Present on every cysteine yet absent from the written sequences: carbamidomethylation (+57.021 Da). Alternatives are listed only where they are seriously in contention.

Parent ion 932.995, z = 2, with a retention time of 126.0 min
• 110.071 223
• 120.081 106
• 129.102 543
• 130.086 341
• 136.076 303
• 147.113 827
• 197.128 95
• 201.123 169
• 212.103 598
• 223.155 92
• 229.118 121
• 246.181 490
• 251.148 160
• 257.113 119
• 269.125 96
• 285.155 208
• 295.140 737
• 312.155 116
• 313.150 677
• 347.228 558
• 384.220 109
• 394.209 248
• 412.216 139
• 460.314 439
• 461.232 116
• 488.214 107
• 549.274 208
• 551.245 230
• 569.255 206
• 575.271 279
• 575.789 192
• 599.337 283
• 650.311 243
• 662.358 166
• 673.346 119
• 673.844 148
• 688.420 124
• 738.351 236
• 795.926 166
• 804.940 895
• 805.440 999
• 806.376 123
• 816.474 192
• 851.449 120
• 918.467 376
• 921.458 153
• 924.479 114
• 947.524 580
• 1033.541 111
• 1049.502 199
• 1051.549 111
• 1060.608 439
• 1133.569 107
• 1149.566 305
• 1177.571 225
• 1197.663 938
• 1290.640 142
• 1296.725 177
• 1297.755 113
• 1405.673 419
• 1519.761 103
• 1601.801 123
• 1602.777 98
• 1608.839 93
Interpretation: [+27.9949]-EVPNTVHLMQLDITVK
Assignment confidence: fairly high
Lower-ranked matches: none close
PTMs: formylation on the N-terminus; Theoretical neutral mass: 1863.9764 Da; Explained intensity: 81%; Protein match: NADH dehydrogenase [ubiquinone] 1 alpha subcomplex subunit 6 (Ndufa6, Q9CQZ5); Protein positions: 45-60; Taxon: Mus musculus; Residues whose order the peaks leave open: E1-V2, P3-T5
Labelled peaks:
• 110.071 223 "imm H"
• 120.081 106 "n/a"
• 129.102 543 "y1-H2O"
• 130.086 341 "y1-NH3"
• 136.076 303 "n/a"
• 147.113 827 "y1"
• 197.128 95 "int. VP"
• 201.123 169 "int. TV"
• 212.103 598 "int. PN"
• 223.155 92 "int. HL-CO"
• 229.118 121 "a2"
• 246.181 490 "y2"
• 251.148 160 "int. HL"
• 257.113 119 "b2"
• 269.125 96 "n/a"
• 285.155 208 "n/a"
• 295.140 737 "int. PNT-H2O"
• 312.155 116 "n/a"
• 313.150 677 "int. PNT"
• 347.228 558 "y3"
• 384.220 109 "n/a"
• 394.209 248 "n/a"
• 412.216 139 "int. VPNT"
• 460.314 439 "y4"
• 461.232 116 "n/a"
• 488.214 107 "int. MQLD"
• 549.274 208 "int. PNTVH"
• 551.245 230 "b5-H2O"
• 569.255 206 "b5"
• 575.271 279 "n/a"
• 575.789 192 "n/a"
• 599.337 283 "y10^2+"
• 650.311 243 "b6-H2O"
• 662.358 166 "int. PNTVHL"
• 673.346 119 "n/a"
• 673.844 148 "n/a"
• 688.420 124 "y6"
• 738.351 236 "n/a"
• 795.926 166 "y14-H2O^2+"
• 804.940 895 "y14^2+"
• 805.440 999 "y14^2+ 13C"
• 806.376 123 "n/a"
• 816.474 192 "y7"
• 851.449 120 "n/a"
• 918.467 376 "b8"
• 921.458 153 "n/a"
• 924.479 114 "p-NH3^2+"
• 947.524 580 "y8"
• 1033.541 111 "n/a"
• 1049.502 199 "b9"
• 1051.549 111 "n/a"
• 1060.608 439 "y9"
• 1133.569 107 "n/a"
• 1149.566 305 "a10"
• 1177.571 225 "b10"
• 1197.663 938 "y10"
• 1290.640 142 "b11"
• 1296.725 177 "y11"
• 1297.755 113 "n/a"
• 1405.673 419 "b12"
• 1519.761 103 "n/a"
• 1601.801 123 "b14-H2O"
• 1602.777 98 "b14-NH3"
• 1608.839 93 "n/a"

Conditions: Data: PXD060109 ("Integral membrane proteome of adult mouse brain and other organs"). Taxon: Mus musculus. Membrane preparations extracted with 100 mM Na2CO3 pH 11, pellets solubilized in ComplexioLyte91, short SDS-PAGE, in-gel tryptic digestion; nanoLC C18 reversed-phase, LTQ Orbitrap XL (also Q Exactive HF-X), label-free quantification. Sample details: genotype: wild type; material: heart; extract: integral membrane fraction (carbonate-extracted); time: adult. The protease here was trypsin.